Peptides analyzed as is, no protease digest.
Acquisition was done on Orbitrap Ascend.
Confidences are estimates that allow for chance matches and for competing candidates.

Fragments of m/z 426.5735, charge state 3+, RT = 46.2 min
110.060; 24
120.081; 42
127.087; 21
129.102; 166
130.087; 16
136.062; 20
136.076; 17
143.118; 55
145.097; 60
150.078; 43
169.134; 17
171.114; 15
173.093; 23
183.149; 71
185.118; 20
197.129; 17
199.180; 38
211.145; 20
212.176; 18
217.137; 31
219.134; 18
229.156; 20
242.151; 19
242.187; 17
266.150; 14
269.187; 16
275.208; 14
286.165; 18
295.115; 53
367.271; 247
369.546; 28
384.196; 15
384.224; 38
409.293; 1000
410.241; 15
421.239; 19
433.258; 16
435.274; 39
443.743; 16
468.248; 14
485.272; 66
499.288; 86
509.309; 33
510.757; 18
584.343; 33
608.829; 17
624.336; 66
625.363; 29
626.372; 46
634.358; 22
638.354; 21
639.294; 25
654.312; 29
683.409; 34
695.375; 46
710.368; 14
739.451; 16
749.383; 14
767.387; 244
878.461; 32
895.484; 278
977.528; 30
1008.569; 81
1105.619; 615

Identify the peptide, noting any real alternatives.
{"ATPLKGFMREK": 0.99}

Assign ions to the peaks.
| m/z | ion |
|---|---|
| 1105.619 | y9 |
| 895.484 | y7 |
| 767.387 | y6 |
| 129.102 | y1-H2O |
| 1008.569 | y8 |
| 145.097 | a2 |
| 120.081 | imm(F) |
| 878.461 | y7-NH3 |
| 173.093 | b2 |
| 242.151 | a3 |
| 130.087 | y1-NH3 |
| 384.196 | y6++ |
| 749.383 | y6-H2O |
| 710.368 | y5 |
Likely co-fragmented peptide: KLQDVADSFKK/3 at m/z 426.91, with b2 242.187, y2 275.208, b4 485.272, y4 509.309, b5 584.343, y5 624.336, y6 695.375